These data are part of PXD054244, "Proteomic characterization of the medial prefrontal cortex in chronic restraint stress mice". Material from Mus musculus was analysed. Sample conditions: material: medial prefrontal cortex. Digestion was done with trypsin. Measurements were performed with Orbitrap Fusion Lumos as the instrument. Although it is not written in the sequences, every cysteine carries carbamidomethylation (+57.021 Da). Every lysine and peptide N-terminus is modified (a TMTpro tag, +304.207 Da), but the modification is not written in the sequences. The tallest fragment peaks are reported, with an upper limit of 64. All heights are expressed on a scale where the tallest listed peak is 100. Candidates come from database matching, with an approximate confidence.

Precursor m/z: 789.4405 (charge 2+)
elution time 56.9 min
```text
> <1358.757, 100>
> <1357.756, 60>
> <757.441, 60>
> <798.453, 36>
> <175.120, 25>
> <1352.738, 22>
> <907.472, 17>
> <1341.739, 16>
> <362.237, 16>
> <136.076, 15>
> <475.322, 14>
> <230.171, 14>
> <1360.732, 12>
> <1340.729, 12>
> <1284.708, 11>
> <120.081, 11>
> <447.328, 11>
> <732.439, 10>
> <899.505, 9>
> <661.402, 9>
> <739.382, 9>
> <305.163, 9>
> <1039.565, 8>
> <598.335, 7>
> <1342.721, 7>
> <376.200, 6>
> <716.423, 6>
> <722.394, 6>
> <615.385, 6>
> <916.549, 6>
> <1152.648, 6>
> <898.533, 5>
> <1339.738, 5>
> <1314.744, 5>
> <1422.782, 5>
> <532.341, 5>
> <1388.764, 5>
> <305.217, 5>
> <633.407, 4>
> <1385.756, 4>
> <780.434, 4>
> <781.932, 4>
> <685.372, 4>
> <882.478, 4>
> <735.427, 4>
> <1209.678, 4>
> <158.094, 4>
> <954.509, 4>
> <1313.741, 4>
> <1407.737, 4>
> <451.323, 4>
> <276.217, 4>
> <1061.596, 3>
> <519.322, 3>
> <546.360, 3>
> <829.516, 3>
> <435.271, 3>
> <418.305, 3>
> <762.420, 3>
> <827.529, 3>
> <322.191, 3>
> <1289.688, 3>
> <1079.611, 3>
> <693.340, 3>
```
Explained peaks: 175.120 -> y1, 322.191 -> y2, 435.271 -> y3, 598.335 -> y4, 685.372 -> y5, 798.453 -> y6, 899.505 -> y7, 362.237 -> b1, 475.322 -> b2, 532.341 -> b3, 780.434 -> b5, 158.094 -> y1-NH3, 305.163 -> y2-NH3, 882.478 -> y7-NH3, 1039.565 -> y9-CH4SO, 1152.648 -> y10-CH4SO, 615.385 -> b4-CH4SO, 762.420 -> b5-H2O, 829.516 -> b6-CH4SO, 916.549 -> b7-CH4SO, 1079.611 -> b8-CH4SO, 1385.756 -> b10-H2O, 447.328 -> a2, 757.441 -> p-CH4SO²⁺, 120.081 -> imm(F), 136.076 -> imm(Y), 305.217 -> intact tag
Peptide call: GLGM[+15.9949]TLSYLFR (99%)
Formula: C66[13C]7H117N15[15N]2O19S
Mass error: +3.6 ppm
Explained intensity: 41%
Bonds covered: 10 of 10
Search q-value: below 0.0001
Protein: NADH dehydrogenase [ubiquinone] iron-sulfur protein 8, mitochondrial (Ndufs8, Q8K3J1)
Position in protein: 69-79
Observed mass: 1576.866 Da